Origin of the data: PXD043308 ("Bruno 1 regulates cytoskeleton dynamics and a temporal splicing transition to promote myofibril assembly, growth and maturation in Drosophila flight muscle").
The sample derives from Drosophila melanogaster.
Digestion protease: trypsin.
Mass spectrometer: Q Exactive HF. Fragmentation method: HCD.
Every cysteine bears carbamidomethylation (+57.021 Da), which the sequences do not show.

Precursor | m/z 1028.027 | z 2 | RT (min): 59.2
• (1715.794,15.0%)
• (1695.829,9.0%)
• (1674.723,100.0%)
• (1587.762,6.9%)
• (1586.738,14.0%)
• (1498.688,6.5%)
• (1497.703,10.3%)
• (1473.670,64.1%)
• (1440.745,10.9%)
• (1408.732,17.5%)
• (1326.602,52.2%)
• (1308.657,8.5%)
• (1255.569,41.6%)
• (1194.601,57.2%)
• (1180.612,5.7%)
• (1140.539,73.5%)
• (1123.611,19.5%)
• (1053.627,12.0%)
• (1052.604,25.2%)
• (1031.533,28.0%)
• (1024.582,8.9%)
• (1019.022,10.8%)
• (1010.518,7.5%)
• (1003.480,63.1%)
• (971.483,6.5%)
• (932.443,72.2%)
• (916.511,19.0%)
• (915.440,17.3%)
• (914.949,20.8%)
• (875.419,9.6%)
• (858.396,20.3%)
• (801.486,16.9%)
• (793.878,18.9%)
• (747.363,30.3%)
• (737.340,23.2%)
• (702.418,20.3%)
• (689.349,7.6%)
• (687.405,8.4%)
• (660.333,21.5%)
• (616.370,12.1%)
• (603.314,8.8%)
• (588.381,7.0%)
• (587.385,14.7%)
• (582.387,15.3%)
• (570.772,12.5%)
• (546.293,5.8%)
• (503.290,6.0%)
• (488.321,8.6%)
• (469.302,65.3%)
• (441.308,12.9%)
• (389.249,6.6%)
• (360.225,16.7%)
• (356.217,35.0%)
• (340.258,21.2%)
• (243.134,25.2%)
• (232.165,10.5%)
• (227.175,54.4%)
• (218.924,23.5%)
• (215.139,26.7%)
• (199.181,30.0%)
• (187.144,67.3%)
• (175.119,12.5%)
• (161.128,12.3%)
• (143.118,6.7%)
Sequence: unassigned